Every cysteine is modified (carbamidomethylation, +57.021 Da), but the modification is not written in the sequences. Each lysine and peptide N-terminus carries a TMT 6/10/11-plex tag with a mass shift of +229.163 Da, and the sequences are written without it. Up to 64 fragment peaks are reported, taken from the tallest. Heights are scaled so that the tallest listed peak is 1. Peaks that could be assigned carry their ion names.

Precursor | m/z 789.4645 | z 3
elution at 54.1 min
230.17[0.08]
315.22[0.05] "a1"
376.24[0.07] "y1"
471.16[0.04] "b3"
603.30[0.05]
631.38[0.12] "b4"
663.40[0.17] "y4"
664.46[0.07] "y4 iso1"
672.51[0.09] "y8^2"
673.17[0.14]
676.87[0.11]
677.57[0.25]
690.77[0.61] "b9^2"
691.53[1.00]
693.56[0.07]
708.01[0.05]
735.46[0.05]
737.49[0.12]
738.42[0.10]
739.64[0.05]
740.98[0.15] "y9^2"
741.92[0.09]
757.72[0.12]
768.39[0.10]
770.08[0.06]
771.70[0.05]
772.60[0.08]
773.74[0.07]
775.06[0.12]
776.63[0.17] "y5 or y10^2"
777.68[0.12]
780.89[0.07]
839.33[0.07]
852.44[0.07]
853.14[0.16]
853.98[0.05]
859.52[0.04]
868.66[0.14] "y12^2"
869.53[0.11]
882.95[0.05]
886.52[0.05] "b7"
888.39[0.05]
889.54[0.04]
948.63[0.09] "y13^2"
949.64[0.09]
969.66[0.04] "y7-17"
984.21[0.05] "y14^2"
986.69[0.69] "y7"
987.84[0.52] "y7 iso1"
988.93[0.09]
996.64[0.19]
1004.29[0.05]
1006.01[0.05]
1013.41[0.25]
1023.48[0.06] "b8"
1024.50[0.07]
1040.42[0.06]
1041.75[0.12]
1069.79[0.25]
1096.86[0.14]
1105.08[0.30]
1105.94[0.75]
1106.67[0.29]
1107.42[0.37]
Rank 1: IGACPSAHKPLLGTEK - 99%
Mods: only the fixed ones | Molecular formula: C97[13C]12H183N24[15N]3O28S | Precursor mass error: -1.8 ppm | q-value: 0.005 | Protein match: Prosaposin (PSAP, P07602) | Position in protein: 479-494 | Measured neutral mass: 2365.372 Da

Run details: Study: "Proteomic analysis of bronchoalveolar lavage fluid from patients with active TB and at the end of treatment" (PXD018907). The sample derives from Homo sapiens. Sample details: material: bronchoalveolar lavage fluid supernatant; mixed groups: active TB pretreatment and end of treatment in one TMT set; extract: albumin and IgG depleted, C18 StageTip fractionated peptides; fraction: fraction 8. Digestion of the proteins employed trypsin. Tandem mass spectra were obtained on Orbitrap Fusion Lumos by means of CID fragmentation. Fragment m/z values are accurate only to about 0.5.